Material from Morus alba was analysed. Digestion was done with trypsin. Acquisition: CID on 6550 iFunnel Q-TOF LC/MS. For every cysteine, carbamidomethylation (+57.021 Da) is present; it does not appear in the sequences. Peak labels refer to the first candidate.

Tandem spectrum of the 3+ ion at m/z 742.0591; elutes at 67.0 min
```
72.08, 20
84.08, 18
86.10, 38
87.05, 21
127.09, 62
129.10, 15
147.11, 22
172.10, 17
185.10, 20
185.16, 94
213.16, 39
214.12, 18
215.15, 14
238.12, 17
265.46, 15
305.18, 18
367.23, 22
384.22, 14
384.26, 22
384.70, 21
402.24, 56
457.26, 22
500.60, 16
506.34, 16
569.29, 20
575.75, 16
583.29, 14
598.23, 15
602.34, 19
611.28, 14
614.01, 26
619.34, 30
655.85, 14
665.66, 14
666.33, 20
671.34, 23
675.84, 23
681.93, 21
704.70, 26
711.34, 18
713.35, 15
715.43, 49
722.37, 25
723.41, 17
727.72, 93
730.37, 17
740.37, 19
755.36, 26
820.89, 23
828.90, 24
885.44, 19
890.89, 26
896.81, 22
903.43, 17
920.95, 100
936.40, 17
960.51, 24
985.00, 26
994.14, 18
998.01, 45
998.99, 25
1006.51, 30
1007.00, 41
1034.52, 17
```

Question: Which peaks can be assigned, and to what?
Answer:
| m/z | ion |
|---|---|
| 305.18 | y3 +SAK |
| 402.24 | y4 +P |
| 602.34 | y6 +TV |
| 715.43 | y7 +L |
| 960.51 | y9 +NM |
| 655.85 | y12++ +HNV |
| 713.35 | y13++ +D |
| 828.90 | y15++ +CA |
| 885.44 | y16++ +L |
| 920.95 | y17++ +A |
| 1006.51 | y18++ +K(+43.01) |
| 671.34 | y18+++ |
| 213.16 | b2 +LV |
| 384.26 | b3 +K(+43.01) |
| 583.29 | b10++ |
| 755.36 | b13++ +VNM |
| 129.10 | y1-H2O |
| 384.22 | y4-H2O |
| 740.37 | y14-NH3++ |
| 998.01 | y18-NH3++ |
| 367.23 | b3-NH3 |
| 1034.52 | b9-NH3 |
| 185.16 | a2 |
| 214.12 | NV internal |
| 72.08 | V immonium |
| 84.08 | K-NH3 immonium |
| 86.10 | L/I immonium |
| 1007.00 | y18++ iso1 |

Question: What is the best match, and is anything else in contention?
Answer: LVK(+43.01)ALCADHNVNMLTVPSAK
Confidence: fairly confident, 90%
Other candidates: none